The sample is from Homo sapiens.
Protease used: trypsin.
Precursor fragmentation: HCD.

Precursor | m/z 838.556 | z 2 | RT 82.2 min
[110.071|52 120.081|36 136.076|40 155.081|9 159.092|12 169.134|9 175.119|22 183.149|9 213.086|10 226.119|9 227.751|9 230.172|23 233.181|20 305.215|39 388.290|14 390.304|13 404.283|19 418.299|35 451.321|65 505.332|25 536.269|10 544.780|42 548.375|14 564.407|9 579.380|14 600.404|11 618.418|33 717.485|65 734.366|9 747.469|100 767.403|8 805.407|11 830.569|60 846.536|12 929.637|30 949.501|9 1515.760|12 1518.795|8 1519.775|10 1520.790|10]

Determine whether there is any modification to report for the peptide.
Yep: a TMTpro tag on the N-terminus and a TMTpro tag on K10.

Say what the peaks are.
451.321 (y1 +K(tmtpro)) | 579.380 (y2 +Q) | 747.469 (y4 +PA) | 846.536 (y5 +V) | 418.299 (b1 +(tmtpro)-L) | 505.332 (b2 +S) | 618.418 (b3 +L) | 717.485 (b4 +V) | 830.569 (b5 +L) | 929.637 (b6 +V) | 600.404 (b3-18) | 390.304 (a1) | 305.215 (whole tag)

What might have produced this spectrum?
(tmtpro)-LSLVLVPAQK(tmtpro) (99%)

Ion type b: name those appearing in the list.
b1, b2, b3, b4, b5 and b6.

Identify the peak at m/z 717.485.
m/z 717.485, ion b4, the first 4 residues (LSLV), charge 1+.

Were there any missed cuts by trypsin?
None.